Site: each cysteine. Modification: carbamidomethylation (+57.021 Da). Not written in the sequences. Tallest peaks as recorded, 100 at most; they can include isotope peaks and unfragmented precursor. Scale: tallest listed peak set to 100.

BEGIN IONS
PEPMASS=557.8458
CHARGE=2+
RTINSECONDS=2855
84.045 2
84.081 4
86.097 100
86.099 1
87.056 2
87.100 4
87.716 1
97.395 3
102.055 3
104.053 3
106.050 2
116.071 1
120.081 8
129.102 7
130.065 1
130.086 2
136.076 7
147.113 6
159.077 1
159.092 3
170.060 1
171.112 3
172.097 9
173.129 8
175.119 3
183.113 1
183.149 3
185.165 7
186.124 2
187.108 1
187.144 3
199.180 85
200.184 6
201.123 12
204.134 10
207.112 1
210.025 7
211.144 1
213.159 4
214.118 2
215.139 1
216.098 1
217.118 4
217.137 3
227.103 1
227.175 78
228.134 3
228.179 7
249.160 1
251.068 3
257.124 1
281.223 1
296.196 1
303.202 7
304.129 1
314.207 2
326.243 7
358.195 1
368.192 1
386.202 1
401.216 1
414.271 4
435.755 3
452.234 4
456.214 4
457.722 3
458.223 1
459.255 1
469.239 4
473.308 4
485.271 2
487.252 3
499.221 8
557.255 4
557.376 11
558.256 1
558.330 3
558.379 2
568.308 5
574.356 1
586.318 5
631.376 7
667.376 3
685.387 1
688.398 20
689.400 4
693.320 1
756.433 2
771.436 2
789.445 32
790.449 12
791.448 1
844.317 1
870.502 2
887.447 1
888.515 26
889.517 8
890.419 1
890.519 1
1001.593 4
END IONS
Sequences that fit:
1. ILVTGGTGLVGK (99%)
Mods: none; Chemical formula: C50H91N13O15; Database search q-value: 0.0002
Peak labels: 147.11 y1 +K, 204.13 y2 +G, 303.20 y3 +V, 473.31 y5 +GL, 574.36 y6 +T, 631.38 y7 +G, 688.40 y8 +G, 789.45 y9 +T, 888.52 y10 +V, 1001.59 y11 +L, 227.18 b2 +IL, 326.24 b3 +V, 129.10 y1-18, 130.09 y1-17, 186.12 y2-18, 187.11 y2-17, 771.44 y9-18, 870.50 y10-18, 435.76 y10-18^2, 199.18 a2, 159.08 internal TG, 171.11 internal GL, 173.13 internal VT-28, 183.11 internal VT-18, 185.17 internal LV-28, 201.12 internal VT, 213.16 internal LV, 216.10 internal TGG, 296.20 internal LVT-18, 314.21 internal LVT, 84.08 immonium K-17, 86.10 immonium L/I, 87.10 immonium L/I+i, 200.18 a2+i, 228.18 b2+i, 689.40 y8+i, 790.45 y9+i, 791.45 y9+2i, 889.52 y10+i, 890.52 y10+2i

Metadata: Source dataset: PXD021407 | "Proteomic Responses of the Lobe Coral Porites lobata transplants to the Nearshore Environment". This one is from Porites lobata. The sample: material: coral fragment; extract: host S9 post-mitochondrial protein fraction, tryptic digest. The protease used was trypsin. Fragment spectra were generated by HCD and measured on Q Exactive.